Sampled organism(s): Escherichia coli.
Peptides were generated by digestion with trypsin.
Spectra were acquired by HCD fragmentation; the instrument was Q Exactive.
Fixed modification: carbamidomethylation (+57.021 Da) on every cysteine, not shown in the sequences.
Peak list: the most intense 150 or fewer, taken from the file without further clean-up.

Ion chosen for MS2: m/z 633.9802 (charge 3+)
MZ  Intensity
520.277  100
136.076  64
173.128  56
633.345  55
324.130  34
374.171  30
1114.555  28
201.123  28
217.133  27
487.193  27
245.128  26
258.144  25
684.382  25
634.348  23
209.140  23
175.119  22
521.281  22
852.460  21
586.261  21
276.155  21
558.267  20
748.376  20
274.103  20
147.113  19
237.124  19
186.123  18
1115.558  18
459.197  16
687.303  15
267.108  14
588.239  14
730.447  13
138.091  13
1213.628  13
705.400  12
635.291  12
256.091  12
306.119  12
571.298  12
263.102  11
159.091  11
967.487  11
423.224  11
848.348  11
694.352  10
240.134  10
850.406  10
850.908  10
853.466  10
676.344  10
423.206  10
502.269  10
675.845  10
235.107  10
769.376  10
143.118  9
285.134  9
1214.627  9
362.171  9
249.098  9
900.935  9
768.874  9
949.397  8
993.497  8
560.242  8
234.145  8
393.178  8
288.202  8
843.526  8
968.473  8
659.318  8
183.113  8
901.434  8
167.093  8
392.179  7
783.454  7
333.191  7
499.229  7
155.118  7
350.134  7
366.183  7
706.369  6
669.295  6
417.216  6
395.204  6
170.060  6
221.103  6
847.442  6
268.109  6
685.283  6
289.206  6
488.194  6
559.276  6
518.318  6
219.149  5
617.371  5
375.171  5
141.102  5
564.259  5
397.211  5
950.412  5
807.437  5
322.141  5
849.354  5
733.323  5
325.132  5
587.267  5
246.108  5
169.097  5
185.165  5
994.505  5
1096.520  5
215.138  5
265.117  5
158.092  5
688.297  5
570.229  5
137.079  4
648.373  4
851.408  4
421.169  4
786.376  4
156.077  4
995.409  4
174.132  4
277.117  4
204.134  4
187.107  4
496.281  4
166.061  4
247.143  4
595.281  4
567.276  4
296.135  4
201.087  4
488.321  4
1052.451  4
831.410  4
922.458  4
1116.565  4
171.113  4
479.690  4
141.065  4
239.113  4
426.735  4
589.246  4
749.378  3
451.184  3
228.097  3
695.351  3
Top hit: VTYGEHVFDFGKPFEK, probability 0.99
Modified residues: none; Calculated monoisotopic mass: 1898.9203 Da; Precursor mass error: -0.8 ppm; Explained intensity: 47%; Bonds covered: 14 of 15; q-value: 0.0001; From protein: Lysine--tRNA ligase, heat inducible (lysU, P0A8N6); Protein positions: 311-326; Taxon: Escherichia coli; Neutral mass: 1898.919 Da; Residues the ladder does not order: G4-E5
Interpreted peaks:
- 136.076: immonium Y
- 137.079: immonium Y iso1
- 147.113: y1
- 173.128: a2
- 174.132: a2 iso1
- 183.113: b2-H2O
- 201.123: b2
- 258.144: y2-H2O
- 276.155: y2
- 306.119: GEH-H2O internal
- 322.141: TYG internal
- 324.130: GEH internal
- 325.132: GEH internal iso1
- 333.191: FGK internal
- 350.134: YGE internal
- 362.171: VFD internal
- 374.171: PFE internal
- 375.171: PFE internal iso1
- 423.224: y3
- 426.735: y7 2+
- 451.184: TYGE internal
- 487.193: YGEH internal
- 488.194: YGEH internal iso1
- 499.229: HVFD internal
- 502.269: y4-H2O
- 520.277: y4
- 521.281: y4 iso1
- 567.276: y14 3+
- 648.373: y5
- 659.318: a6
- 669.295: b6-H2O
- 675.845: y11 2+
- 676.344: y11 2+ iso1
- 687.303: b6
- 705.400: y6
- 768.874: y13 2+
- 769.376: y13 2+ iso1
- 786.376: b7
- 850.406: y14 2+
- 850.908: y14 2+ iso1
- 851.408: y14 2+ iso2
- 852.460: y7
- 853.466: y7 iso1
- 900.935: y15 2+
- 901.434: y15 2+ iso1
- 967.487: y8
- 1114.555: y9
- 1115.558: y9 iso1
- 1116.565: y9 iso2
- 1213.628: y10
- 1214.627: y10 iso1